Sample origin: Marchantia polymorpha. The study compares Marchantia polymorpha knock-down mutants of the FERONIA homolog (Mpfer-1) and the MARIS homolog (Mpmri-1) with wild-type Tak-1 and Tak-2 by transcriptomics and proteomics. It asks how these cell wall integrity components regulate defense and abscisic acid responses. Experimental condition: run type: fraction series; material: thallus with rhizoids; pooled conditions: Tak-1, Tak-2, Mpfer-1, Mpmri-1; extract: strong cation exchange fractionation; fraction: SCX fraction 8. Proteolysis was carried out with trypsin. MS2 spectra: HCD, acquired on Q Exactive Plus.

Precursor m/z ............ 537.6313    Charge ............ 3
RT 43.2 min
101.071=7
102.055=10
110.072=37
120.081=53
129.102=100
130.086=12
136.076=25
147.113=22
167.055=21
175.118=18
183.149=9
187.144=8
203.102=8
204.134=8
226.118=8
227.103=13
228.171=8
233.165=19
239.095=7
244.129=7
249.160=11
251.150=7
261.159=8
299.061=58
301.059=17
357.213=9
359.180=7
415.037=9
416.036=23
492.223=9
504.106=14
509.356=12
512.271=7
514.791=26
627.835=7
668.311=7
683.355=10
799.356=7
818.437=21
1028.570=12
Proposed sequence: VKEPEPLSAEDIKR
Probability correct: 0.90
PTMs: none
Cleavages seen: 5 of 13
Species: Marchantia polymorpha
Precursor neutral mass: 1609.872 Da
Stretches of unproven order: V1-K2, P4-E5, P6-L7, S8-K13
Marked peaks:
- 514.791: y9²⁺
- 818.437: y7
- 175.118: y1
- 1028.570: y9
- 683.355: y12-H2O²⁺
- 102.055: E immonium
- 357.213: b3
- 228.171: b2
- 627.835: y11²⁺